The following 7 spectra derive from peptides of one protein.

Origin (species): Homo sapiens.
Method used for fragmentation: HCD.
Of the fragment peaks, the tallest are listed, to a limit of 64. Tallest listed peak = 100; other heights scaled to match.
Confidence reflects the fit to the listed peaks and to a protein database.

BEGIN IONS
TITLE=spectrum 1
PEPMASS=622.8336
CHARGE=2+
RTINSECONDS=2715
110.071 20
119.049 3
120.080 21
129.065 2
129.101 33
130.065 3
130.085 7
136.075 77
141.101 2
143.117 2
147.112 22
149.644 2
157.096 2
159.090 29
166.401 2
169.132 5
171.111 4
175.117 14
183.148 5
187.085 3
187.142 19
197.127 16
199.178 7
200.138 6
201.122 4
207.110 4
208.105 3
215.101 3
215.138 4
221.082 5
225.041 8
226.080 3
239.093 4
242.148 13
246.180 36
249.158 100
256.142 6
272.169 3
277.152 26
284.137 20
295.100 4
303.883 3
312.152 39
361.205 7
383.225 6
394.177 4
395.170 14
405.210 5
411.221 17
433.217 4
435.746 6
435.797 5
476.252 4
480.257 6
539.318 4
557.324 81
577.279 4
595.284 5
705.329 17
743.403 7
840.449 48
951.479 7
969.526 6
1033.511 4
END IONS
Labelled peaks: y1 +K (147.112), y2 +V (246.180), y3 +D (361.205), y5 +PV (557.324), y6 +W (743.403), y7 +P (840.449), b2 +YL (277.152), b3 +Q (405.210), y1-18 (129.101), y1-17 (130.085), y5-18 (539.318), y8-17 (951.479), y8-17(2+) (476.252), a2 (249.158), internal PV-28 (169.132), internal PV (197.127), internal VD (215.101), internal LQ (242.148), internal PW-28 (256.142), internal PW (284.137), internal PVD (312.152), internal PVDV (411.221), internal PWPV (480.257), internal PWPVD (595.284), immonium Y (136.075), immonium W (159.090)
Interpretation: YLQPWPVDVK
Confidence in the match: confident, 99%

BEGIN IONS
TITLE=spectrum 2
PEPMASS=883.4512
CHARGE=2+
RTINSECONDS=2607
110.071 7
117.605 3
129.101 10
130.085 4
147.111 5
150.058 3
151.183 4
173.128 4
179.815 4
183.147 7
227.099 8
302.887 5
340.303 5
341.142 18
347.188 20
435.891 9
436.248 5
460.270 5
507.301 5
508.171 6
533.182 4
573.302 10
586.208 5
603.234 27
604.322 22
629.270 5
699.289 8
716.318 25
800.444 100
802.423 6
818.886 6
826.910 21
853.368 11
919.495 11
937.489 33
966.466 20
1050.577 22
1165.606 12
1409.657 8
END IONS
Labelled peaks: y1 +K (147.111), y3 +AE (347.188), y4 +L (460.270), y6 +GS (604.322), y8 +PV (800.444), y9 +H (937.489), y10 +I (1050.577), y11 +D (1165.606), y15(2+) (826.910), b6 (716.318), b8 +IH (966.466), y1-18 (129.101), y1-17 (130.085), y9-18 (919.495), b6-17 (699.289), a2 (183.147), internal PE (227.099), internal PEN (341.142), internal PENFD (603.234), immonium H (110.071)
Interpretation: LPENFDIHPVGSLAEK
Confidence in the match: confident, 99%

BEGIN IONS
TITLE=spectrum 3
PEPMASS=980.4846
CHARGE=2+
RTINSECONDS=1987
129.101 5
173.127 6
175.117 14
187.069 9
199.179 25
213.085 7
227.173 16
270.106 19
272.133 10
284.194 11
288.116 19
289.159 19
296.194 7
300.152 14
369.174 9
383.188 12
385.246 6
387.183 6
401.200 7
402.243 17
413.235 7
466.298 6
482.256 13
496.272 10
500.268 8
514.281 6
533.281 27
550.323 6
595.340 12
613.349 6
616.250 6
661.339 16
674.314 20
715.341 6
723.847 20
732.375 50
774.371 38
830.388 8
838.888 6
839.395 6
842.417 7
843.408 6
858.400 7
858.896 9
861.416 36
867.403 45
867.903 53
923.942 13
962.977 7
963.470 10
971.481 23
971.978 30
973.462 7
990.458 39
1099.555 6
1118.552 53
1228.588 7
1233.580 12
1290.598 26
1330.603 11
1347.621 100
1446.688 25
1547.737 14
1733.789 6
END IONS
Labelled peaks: y1 +R (175.117), y2 +N (289.159), y3 +I (402.243), y4 +M (533.281), y5 +Q (661.339), y6 +A (732.375), y7 +E (861.416), y8 +E (990.458), y9 +K (1118.552), y10 +D (1233.580), y11 +G (1290.598), y12 +G (1347.621), y12(2+) (674.314), y13 +V (1446.688), y13(2+) (723.847), y14 +T (1547.737), y14(2+) (774.371), y15(2+) +E (838.888), y16 +G (1733.789), y16(2+) (867.403), y17(2+) +L (923.942), b2 +LL (227.173), b3 +G (284.194), b4 +E (413.235), b5 +T (514.281), b6 +V (613.349), b9 +GGD (842.417), b11 +KE (1099.555), b12 +E (1228.588), y2-17 (272.133), y6-17 (715.341), y7-18 (843.408), y12-17 (1330.603), y16-18(2+) (858.400), y16-17(2+) (858.896), b5-18 (496.272), b6-18 (595.340), a2 (199.179), precursor-18(2+) (971.481), precursor-17(2+) (971.978), internal GE (187.069), internal GET-18 (270.106), internal GET (288.116), internal LGE (300.152), internal KEE-18 (369.174), internal KEE (387.183), internal LGET (401.200), y15(2+) isotope (839.395), y16(2+) isotope (867.903)
Interpretation: LLGETVGGDKEEAQMINR
Confidence in the match: confident, 99%

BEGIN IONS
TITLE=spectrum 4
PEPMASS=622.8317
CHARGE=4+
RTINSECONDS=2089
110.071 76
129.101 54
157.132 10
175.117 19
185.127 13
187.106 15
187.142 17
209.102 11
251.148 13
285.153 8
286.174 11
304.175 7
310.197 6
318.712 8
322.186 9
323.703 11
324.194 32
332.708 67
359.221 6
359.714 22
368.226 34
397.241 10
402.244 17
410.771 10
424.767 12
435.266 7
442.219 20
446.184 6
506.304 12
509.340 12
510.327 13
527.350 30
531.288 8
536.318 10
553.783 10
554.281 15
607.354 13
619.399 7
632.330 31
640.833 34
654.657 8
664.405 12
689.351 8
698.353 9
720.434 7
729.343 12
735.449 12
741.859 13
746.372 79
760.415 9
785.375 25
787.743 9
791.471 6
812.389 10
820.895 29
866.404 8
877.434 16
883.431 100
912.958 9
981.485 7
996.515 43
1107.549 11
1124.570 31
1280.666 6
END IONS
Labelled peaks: y1 +R (175.117), y3 +NI (402.244), y4 +E (531.288), y5 +T (632.330), y6 +N (746.372), y7 +H (883.431), y7(2+) (442.219), y8 +I (996.515), y9 +Q (1124.570), y11 +GV (1280.666), y11(2+) (640.833), y12(2+) +D (698.353), y13(2+) +S (741.859), y14(2+) +S (785.375), y15(2+) +A (820.895), y16(2+) +L (877.434), y17(2+) +A (912.958), y18(2+) +H (981.485), y18(3+) (654.657), b5 (527.350), b6 +H (664.405), b6(2+) (332.708), b7 +A (735.449), b7(2+) (368.226), b8(2+) +L (424.767), y6-17 (729.343), y7-17 (866.404), y9-17 (1107.549), y9-18(2+) (553.783), y9-17(2+) (554.281), y15-17(2+) (812.389), b4-17 (397.241), b5-18 (509.340), b5-17 (510.327), b6-18(2+) (323.703), b6-17(2+) (324.194), b7-18(2+) (359.221), b7-17(2+) (359.714), internal AL-28 (157.132), internal AL (185.127), internal HA (209.102), internal LH (251.148), internal GVQ (285.153), internal TAL (286.174), internal LHA (322.186), internal ALLH (435.266), immonium H (110.071)
Interpretation: KTALLHALASSDGVQIHNTENIR
Confidence in the match: confident, 99%

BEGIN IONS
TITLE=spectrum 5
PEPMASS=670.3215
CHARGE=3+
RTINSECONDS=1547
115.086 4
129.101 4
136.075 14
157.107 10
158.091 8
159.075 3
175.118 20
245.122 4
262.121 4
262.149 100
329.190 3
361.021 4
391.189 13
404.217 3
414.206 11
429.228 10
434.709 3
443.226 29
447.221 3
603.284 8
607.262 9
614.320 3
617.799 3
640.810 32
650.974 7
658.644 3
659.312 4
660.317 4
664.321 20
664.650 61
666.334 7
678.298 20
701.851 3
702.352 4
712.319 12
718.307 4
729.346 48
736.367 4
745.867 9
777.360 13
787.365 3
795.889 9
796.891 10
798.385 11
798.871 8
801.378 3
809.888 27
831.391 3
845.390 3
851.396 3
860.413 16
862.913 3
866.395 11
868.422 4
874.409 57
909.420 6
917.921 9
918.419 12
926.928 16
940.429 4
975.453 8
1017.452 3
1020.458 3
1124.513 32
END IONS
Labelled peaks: y1 +R (175.118), y2 +S (262.149), y3 +E (391.189), y5 +SE (607.262), y6 +A (678.298), y7 +V (777.360), y8 +Y (940.429), y10 +PS (1124.513), y11(2+) +R (640.810), y14(2+) +SLD (798.385), y16(2+) +QE (926.928), b3 +RQE (414.206), b5 +SL (614.320), b6 +D (729.346), b7(2+) +R (443.226), b11(2+) (666.334), b12(2+) +A (701.851), b14(2+) +SE (809.888), b15(2+) +E (874.409), b16(2+) +S (917.921), y1-18 (157.107), y1-17 (158.091), y2-17 (245.122), y16-17(2+) (918.419), b6-17 (712.319), b7-17 (868.422), b7-17(2+) (434.709), b13-18(2+) (736.367), b14-17(2+) (801.378), b16-17(2+) (909.420), precursor-18(3+) (664.321), precursor-17(3+) (664.650), internal AS (159.075), internal PSYV (447.221), immonium Y (136.075), b12(2+) isotope (702.352)
Interpretation: RQESLDRPSYVASEESR
Confidence in the match: confident, 99%

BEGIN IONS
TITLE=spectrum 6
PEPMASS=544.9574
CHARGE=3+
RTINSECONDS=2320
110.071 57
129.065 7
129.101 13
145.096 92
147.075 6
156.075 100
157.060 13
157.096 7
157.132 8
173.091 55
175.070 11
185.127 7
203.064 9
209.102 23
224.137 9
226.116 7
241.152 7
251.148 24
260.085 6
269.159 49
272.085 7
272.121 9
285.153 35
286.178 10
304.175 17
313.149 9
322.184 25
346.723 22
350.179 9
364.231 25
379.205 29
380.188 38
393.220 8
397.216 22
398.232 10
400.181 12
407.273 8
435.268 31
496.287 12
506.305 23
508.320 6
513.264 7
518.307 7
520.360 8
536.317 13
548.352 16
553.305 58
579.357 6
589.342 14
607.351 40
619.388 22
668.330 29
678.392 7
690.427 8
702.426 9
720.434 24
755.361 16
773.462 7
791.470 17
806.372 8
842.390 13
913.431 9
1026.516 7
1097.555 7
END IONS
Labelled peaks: y1 +H (156.075), y2 +I (269.159), y3 +Q (397.216), y4 +V (496.287), y5 +G (553.305), y6 +D (668.330), y7 +S (755.361), y8 +S (842.390), y9 +A (913.431), y10 +L (1026.516), y11 +A (1097.555), b2 +TA (173.091), b5 +LLH (536.317), b6 +A (607.351), b7 +L (720.434), b8 +A (791.470), y2-18 (251.148), y3-18 (379.205), y3-17 (380.188), b5-18 (518.307), b6-18 (589.342), b7-18 (702.426), b8-18 (773.462), a2 (145.096), a5 (508.320), a6 (579.357), internal GV-28 (129.101), internal SS-28 (147.075), internal SS-18 (157.060), internal GV (157.096), internal AL-28 (157.132), internal SS (175.070), internal AL (185.127), internal SD (203.064), internal HA (209.102), internal SDG (260.085), internal DGV (272.121), internal GVQ (285.153), internal LHA (322.184), internal LLH (364.231), internal HALA (393.220), internal DGVQ (400.181), internal ALLH (435.268), immonium H (110.071)
Interpretation: TALLHALASSDGVQIH
Confidence in the match: confident, 99%

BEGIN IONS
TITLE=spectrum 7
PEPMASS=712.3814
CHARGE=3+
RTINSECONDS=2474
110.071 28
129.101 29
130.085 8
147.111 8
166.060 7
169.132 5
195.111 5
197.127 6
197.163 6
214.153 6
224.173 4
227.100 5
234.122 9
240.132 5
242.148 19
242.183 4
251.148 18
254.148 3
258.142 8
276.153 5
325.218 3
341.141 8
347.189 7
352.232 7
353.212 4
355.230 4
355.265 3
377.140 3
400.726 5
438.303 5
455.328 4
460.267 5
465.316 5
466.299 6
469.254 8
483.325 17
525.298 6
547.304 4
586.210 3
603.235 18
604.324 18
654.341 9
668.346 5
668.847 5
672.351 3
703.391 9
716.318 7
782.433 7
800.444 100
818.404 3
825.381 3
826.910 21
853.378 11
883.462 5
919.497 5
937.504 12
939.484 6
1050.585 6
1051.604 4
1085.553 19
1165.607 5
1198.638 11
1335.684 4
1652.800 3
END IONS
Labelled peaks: y1 +K (147.111), y2 +E (276.153), y3 +A (347.189), y5 +SL (547.304), y6 +G (604.324), y7 +V (703.391), y8 +P (800.444), y8(2+) (400.726), y9 +H (937.504), y9(2+) (469.254), y10 +I (1050.585), y11 +D (1165.607), y15 (1652.800), y15(2+) (826.910), b2 +KL (242.183), b4 +QL (483.325), b9 (1085.553), b10 +I (1198.638), b11 +H (1335.684), b11(2+) (668.346), y1-18 (129.101), y1-17 (130.085), y2-18 (258.142), y8-18 (782.433), y9-18 (919.497), y15-17(2+) (818.404), b2-18 (224.173), b3-18 (352.232), b3-17 (353.212), b4-18 (465.316), b4-17 (466.299), a4 (455.328), internal PV-28 (169.132), internal PV (197.127), internal LQ-28 (214.153), internal PE (227.100), internal LQ (242.148), internal IH (251.148), internal PVG (254.148), internal PEN (341.141), internal LQL (355.230), internal NFD (377.140), internal PVGSLA (525.298), internal PENFD (603.235), internal PENFDI (716.318), immonium H (110.071), b11(2+) isotope (668.847)
Interpretation: KLQLPENFDIHPVGSLAEK
Confidence in the match: confident, 99%

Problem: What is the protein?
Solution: Ankyrin repeat and SOCS box protein 6 (ASB6, Q9NWX5).

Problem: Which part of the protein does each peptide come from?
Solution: RQESLDRPSYVASEESR (32-48), KTALLHALASSDGVQIHNTENIR (172-194), TALLHALASSDGVQIH (173-188), LLGETVGGDKEEAQMINR (220-237), KLQLPENFDIHPVGSLAEK (339-357), LPENFDIHPVGSLAEK (342-357), YLQPWPVDVK (386-395).

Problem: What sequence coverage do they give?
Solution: The protein has 421 residues and they cover 87 of them (21%).